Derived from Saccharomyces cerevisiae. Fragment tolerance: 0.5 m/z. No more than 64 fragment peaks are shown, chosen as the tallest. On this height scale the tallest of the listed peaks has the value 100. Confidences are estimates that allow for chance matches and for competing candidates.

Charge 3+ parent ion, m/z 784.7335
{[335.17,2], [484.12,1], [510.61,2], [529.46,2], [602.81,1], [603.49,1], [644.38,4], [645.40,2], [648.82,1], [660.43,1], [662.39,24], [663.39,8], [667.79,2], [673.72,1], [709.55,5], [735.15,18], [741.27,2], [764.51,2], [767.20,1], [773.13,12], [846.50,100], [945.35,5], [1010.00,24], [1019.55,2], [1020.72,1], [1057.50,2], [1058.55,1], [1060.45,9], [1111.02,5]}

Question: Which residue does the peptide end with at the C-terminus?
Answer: It is asparagine (N).

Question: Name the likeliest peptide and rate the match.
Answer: (tmt)-YIDYC(cam)LFEK(tmt)PTETTN (confident, 99%)

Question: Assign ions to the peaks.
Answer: 644.38 y6-H2O; 645.40 y6-H2O M+1; 662.39 y6; 663.39 y6 M+1; 667.79 b8++; 945.35 b11++; 1010.00 b12++; 1019.55 y7; 1020.72 y7 M+1; 1060.45 b13++; 1111.02 b14++

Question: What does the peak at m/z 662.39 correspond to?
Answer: The ion observed at m/z 662.39 is y6. It represents the last 6 residues (PTETTN), charge 1+.

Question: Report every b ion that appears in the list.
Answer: b8, b11, b12, b13 and b14.

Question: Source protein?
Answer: Alpha-1,2-mannosyltransferase ALG9 (ALG9, P53868), residues 541 to 555.